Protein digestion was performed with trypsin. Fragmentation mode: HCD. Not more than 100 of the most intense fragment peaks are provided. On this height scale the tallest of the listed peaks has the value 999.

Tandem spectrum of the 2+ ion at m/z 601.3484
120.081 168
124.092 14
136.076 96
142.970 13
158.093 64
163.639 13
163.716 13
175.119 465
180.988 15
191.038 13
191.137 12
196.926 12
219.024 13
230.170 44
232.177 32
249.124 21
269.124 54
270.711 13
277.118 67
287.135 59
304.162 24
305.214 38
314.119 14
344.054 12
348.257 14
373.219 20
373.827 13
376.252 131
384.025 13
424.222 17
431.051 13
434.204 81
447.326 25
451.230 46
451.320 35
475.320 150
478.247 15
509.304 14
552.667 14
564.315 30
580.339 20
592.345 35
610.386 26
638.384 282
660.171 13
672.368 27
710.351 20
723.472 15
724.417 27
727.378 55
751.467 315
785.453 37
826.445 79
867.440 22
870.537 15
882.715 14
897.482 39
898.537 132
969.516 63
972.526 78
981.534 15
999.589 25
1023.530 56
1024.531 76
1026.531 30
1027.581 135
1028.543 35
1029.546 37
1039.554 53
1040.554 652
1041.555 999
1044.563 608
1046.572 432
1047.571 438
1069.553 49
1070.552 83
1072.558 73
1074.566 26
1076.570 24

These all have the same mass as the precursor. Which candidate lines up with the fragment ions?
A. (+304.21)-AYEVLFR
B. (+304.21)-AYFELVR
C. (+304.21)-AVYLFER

The answer is C.

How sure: firm, 99%
Marked peaks: y1 (175.12), y2 (304.16), y3 (451.23), y4 (564.32), y5 (727.38), y6 (826.45), b1 (376.25), b2 (475.32), b3 (638.38), b4 (751.47), b5 (898.54), b6 (1027.58), y1-NH3 (158.09), y2-NH3 (287.14), y3-NH3 (434.20), y5-NH3 (710.35), a1 (348.26), a2 (447.33), a3 (610.39), a4 (723.47), a5 (870.54), a6 (999.59), p-H2O++ (592.35), int. YLF (424.22), imm F (120.08), imm Y (136.08), cleaved tag (305.21)